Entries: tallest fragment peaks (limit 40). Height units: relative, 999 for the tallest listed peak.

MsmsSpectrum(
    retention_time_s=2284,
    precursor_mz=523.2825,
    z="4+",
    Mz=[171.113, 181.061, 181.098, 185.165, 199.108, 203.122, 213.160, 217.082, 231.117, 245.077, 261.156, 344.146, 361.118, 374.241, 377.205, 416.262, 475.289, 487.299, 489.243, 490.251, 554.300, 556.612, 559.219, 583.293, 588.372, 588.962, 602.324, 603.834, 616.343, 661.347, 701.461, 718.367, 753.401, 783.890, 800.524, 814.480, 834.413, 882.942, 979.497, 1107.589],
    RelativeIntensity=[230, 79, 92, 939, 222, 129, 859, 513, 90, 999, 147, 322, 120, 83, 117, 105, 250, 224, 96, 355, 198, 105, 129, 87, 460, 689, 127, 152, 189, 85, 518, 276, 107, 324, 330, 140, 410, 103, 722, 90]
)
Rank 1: VLIPTMNDVKPEHEAALGR (high)
Modified residues: none
Bond coverage: 13 of 18
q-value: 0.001
Protein match: Purine nucleoside phosphoramidase (hinT, A0A6L9JI19)
Location: 46-64
Precursor neutral mass: 2089.101 Da
Termini: one end was not made by the enzyme
Residues the ladder does not order: V1-L2, P11-E12, A16-R19
Fragment assignments: 416.262 -> y4, 487.299 -> y5, 616.343 -> y6, 753.401 -> y7, 377.205 -> y7^2, 979.497 -> y9, 490.251 -> y9^2, 1107.589 -> y10, 554.300 -> y10^2, 603.834 -> y11^2, 661.347 -> y12^2, 718.367 -> y13^2, 783.890 -> y14^2, 834.413 -> y15^2, 556.612 -> y15^3, 882.942 -> y16^2, 588.962 -> y16^3, 213.160 -> b2, 185.165 -> a2, 171.113 -> int(LG), 181.098 -> int(PT-H2O), 199.108 -> int(PT), 361.118 -> int(MND), 559.219 -> int(PTMND)

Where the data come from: Organism: Photorhabdus laumondii. The enzyme used for digestion was trypsin. Spectrometer: Q Exactive.